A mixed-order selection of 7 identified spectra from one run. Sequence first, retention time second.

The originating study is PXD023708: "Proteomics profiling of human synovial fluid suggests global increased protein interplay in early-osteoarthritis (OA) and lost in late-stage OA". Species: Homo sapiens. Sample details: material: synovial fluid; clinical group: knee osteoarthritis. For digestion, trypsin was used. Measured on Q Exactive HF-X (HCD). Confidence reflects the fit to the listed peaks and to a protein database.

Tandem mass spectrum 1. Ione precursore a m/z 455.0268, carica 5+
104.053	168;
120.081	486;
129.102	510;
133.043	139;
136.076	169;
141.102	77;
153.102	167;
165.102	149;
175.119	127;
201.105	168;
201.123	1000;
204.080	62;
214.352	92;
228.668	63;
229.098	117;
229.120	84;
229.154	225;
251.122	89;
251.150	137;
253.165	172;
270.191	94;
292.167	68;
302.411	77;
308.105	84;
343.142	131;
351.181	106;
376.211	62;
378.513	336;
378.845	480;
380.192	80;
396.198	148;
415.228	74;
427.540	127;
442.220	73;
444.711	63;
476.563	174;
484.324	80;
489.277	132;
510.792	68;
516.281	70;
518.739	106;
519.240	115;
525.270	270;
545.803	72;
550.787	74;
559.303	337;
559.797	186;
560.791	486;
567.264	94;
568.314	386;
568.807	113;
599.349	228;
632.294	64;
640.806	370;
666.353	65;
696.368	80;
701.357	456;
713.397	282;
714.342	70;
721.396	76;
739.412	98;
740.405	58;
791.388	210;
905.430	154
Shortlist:
1. IRITDNMFC(+57.02)AGYKPDEGKR (0.99)
Fragment annotation: {"120.081": "immonium F", "560.791": "y10^2", "701.357": "y6", "640.806": "y11^2", "713.397": "b6", "525.270": "y9^2", "599.349": "b5", "476.563": "y12^3", "253.165": "b2-NH3", "136.076": "immonium Y", "104.053": "immonium M", "133.043": "immonium C(cam)", "489.277": "y4", "427.540": "y11^3", "175.119": "y1", "351.181": "y6^2", "567.264": "b9-H2O^2", "270.191": "b2", "696.368": "b6-NH3", "484.324": "b4", "415.228": "y7^2", "714.342": "y12^2", "632.294": "y11-NH3^2"}
Elution time: 44.8 minutes

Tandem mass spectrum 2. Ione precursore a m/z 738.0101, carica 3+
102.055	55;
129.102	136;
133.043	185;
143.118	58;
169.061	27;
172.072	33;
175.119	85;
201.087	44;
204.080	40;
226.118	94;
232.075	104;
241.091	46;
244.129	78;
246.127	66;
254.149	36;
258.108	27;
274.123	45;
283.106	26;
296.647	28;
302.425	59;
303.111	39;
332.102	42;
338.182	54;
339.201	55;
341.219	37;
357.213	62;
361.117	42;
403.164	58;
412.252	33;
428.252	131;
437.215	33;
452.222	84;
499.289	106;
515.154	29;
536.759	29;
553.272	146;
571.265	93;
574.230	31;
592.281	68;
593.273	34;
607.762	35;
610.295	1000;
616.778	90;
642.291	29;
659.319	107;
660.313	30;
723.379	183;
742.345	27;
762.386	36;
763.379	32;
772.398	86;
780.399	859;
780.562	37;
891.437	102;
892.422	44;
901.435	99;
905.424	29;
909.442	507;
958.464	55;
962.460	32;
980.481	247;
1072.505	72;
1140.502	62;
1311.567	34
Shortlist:
1. DKLAAC(+57.02)LEGNC(+57.02)AEGLGTNYR (0.99)
Fragment annotation: {"610.295": "y5", "780.399": "y7", "909.442": "y8", "980.481": "y9", "133.043": "immonium C(cam)", "723.379": "y6", "553.272": "y4", "428.252": "b4", "659.319": "b6", "499.289": "b5", "232.075": "internal AC(+57.02)", "891.437": "y8-H2O", "901.435": "b8", "226.118": "b2-H2O", "616.778": "b11^2", "772.398": "b7", "175.119": "y1", "452.222": "y3", "244.129": "b2", "1072.505": "b10", "592.281": "y5-H2O", "246.127": "internal C(+57.02)L-CO", "357.213": "b3", "1140.502": "y10", "403.164": "internal C(+57.02)LE", "339.201": "b3-H2O", "958.464": "b9", "102.055": "immonium E", "338.182": "y2", "274.123": "internal C(+57.02)L", "201.087": "internal AE", "892.422": "y8-NH3", "361.117": "internal C(+57.02)AE", "332.102": "internal GNC(+57.02)", "204.080": "internal AC(+57.02)-CO", "303.111": "internal AAC(+57.02)", "762.386": "y7-H2O", "607.762": "b11-H2O^2", "593.273": "y5-NH3", "1311.567": "y12", "172.072": "internal GN", "962.460": "y9-H2O", "763.379": "y7-NH3", "536.759": "b10^2", "642.291": "b6-NH3", "296.647": "y5-H2O^2", "258.108": "internal AEG"}
Elution time: 58.6 minutes

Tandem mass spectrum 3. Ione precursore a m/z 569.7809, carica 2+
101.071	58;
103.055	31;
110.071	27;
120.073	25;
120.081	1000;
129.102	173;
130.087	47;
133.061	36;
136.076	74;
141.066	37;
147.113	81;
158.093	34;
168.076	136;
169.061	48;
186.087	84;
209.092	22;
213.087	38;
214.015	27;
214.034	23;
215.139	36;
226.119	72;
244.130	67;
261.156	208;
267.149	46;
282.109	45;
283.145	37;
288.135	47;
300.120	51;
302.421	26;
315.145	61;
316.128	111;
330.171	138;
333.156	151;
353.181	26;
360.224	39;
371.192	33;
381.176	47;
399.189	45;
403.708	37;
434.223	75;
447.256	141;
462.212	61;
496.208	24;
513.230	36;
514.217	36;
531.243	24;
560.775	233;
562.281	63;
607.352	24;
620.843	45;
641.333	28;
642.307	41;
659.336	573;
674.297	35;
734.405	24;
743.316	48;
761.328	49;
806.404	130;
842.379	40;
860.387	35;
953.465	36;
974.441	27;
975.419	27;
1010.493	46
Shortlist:
1. QGFFPDSVNK (0.99)
Fragment annotation: {"120.081": "immonium F", "659.336": "y6", "560.775": "parent-H2O^2", "261.156": "y2", "129.102": "y1-H2O", "333.156": "b3", "447.256": "y4", "330.171": "y6^2", "168.076": "b2-H2O", "806.404": "y7", "316.128": "b3-NH3", "186.087": "b2", "147.113": "y1", "244.130": "y2-NH3", "562.281": "y5", "315.145": "b3-H2O", "462.212": "b4-H2O", "101.071": "a1", "300.120": "internal PDS", "761.328": "b7-H2O", "169.061": "b2-NH3", "130.087": "y1-NH3", "1010.493": "y9", "399.189": "internal PDSV", "282.109": "internal PDS-H2O", "642.307": "y6-NH3", "360.224": "y3", "213.087": "internal PD", "403.708": "y7^2", "953.465": "y8", "513.230": "internal PDSVN", "674.297": "b6-H2O", "860.387": "b8-H2O", "158.093": "a2", "975.419": "b9-NH3", "974.441": "b9-H2O"}
Elution time: 48.2 minutes

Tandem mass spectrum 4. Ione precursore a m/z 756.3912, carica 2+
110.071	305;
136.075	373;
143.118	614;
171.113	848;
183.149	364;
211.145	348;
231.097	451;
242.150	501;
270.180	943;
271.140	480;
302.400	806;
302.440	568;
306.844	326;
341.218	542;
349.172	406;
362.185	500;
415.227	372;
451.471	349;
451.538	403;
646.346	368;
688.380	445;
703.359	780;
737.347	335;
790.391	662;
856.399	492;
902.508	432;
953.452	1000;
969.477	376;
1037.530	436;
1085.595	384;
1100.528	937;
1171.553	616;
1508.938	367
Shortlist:
1. GIVAAFYSGPSLSDK (0.99)
Fragment annotation: {"953.452": "y9", "270.180": "b3", "1100.528": "y10", "171.113": "b2", "703.359": "y7", "790.391": "y8", "1171.553": "y11", "143.118": "a2", "341.218": "b4", "242.150": "internal VAA", "349.172": "y3", "136.075": "immonium Y", "646.346": "y6"}
Elution time: 79.3 minutes

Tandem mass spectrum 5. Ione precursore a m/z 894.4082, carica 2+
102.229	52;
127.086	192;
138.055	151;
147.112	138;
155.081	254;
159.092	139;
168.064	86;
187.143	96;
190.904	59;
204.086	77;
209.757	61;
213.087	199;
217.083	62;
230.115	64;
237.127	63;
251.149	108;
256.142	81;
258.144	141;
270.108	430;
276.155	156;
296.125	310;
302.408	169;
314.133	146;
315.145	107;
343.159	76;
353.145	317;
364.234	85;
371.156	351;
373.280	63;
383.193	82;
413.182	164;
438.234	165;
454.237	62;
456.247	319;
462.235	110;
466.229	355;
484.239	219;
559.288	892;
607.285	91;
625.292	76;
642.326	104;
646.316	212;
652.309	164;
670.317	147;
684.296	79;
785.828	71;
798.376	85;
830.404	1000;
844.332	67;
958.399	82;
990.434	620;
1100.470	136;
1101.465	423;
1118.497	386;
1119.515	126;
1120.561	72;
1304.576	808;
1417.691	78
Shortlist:
1. GPDTLWQC(+57.02)PSSPWEK (0.99)
Fragment annotation: {"830.404": "y7", "559.288": "y4", "1304.576": "y10", "990.434": "y8", "270.108": "b3", "1101.465": "y9-NH3", "1118.497": "y9", "466.229": "b5-H2O", "371.156": "b4", "456.247": "a5", "353.145": "b4-H2O", "296.125": "internal PDT-H2O", "155.081": "b2", "484.239": "b5", "646.316": "y5", "213.087": "internal PD", "127.086": "a2", "413.182": "internal PWE", "652.309": "b6-H2O", "276.155": "y2", "670.317": "b6", "314.133": "internal PDT", "258.144": "y2-H2O", "159.092": "immonium W", "147.112": "y1", "1100.470": "y9-H2O", "462.235": "y3", "315.145": "internal WQ", "642.326": "a6", "798.376": "b7", "958.399": "b8", "684.296": "internal PSSPWE", "343.159": "a4", "217.083": "internal DT"}
Elution time: 80.8 minutes

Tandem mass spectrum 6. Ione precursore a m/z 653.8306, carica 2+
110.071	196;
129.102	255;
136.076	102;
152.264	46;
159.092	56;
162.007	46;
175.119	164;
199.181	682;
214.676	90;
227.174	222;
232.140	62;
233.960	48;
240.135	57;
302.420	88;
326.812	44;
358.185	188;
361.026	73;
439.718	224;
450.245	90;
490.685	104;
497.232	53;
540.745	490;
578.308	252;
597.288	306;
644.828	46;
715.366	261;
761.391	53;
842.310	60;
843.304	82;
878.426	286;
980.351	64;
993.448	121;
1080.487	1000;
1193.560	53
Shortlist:
1. IISDYHQQFR (0.99)
Fragment annotation: {"1080.487": "y8", "199.181": "a2", "540.745": "y8^2", "597.288": "y9^2", "878.426": "y6", "715.366": "y5", "578.308": "y4", "439.718": "y6^2", "227.174": "b2", "110.071": "immonium H", "358.185": "y5^2", "175.119": "y1", "993.448": "y7", "136.076": "immonium Y", "450.245": "y3", "1193.560": "y9", "497.232": "y7^2", "644.828": "parent-H2O^2"}
Elution time: 22.8 minutes

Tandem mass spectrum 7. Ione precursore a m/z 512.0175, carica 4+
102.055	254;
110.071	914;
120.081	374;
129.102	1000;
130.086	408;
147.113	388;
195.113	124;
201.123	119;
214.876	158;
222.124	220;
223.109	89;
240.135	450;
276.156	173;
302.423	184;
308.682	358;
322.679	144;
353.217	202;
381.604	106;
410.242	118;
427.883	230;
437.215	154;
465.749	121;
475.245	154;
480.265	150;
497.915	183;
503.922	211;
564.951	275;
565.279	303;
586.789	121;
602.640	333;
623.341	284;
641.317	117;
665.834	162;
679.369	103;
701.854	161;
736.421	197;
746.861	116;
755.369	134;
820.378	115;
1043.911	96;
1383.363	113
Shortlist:
1. (-17.03)-QKLGPHAGDVEGHLSFLEK (0.99)
Fragment annotation: {"129.102": "y1-H2O", "110.071": "immonium H", "240.135": "b2", "130.086": "y1-NH3", "147.113": "y1", "120.081": "immonium F", "602.640": "y17^3", "623.341": "y5", "564.951": "y16^3", "102.055": "immonium E", "222.124": "b2-H2O", "503.922": "b15^3", "353.217": "b3", "736.421": "y6", "276.156": "y2", "665.834": "y12^2", "437.215": "b13^3", "322.679": "b6^2", "755.369": "b15^2", "586.789": "b12^2", "465.749": "y8^2", "201.123": "internal LS", "410.242": "b4", "746.861": "b15-NH3^2", "223.109": "b2-NH3"}
Elution time: 61.3 minutes